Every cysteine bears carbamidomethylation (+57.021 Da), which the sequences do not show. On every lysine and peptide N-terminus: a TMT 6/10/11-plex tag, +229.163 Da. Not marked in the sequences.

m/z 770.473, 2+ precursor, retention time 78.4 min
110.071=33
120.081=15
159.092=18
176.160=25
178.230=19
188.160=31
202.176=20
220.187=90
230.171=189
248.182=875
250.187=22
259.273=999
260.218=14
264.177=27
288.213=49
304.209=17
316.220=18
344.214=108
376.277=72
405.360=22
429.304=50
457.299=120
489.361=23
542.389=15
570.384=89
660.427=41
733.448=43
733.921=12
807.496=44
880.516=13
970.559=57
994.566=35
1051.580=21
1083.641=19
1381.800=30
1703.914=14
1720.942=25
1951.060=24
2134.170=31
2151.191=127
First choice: NLIYFGNLK, 0.90
PTMs: only the fixed ones
Chemical formula: C68[13C]8H120N14[15N]2O17
Calculated monoisotopic mass: 1538.9226 Da
Explained intensity: 27%
Cleavages seen: 7 of 8
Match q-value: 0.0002
Protein's organism: Bacillus subtilis
Order not shown by the fragments: G6-N7
Fragment matches:
imm(F): 120.081
cleaved tag: 230.171
a1: 316.220
b1: 344.214
y1: 376.277
a2: 429.304
b2: 457.299
y2: 489.361
a3: 542.389
b3: 570.384
y4: 660.427
b4: 733.448
y5: 807.496
b5: 880.516
y6: 970.559
b7: 1051.580
y7: 1083.641

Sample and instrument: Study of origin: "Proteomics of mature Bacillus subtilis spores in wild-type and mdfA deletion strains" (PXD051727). Sample: Bacillus subtilis PY79. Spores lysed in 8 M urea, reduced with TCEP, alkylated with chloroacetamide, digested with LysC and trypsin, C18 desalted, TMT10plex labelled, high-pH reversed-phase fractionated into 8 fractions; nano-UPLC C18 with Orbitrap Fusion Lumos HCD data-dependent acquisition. Proteolysis was carried out with trypsin.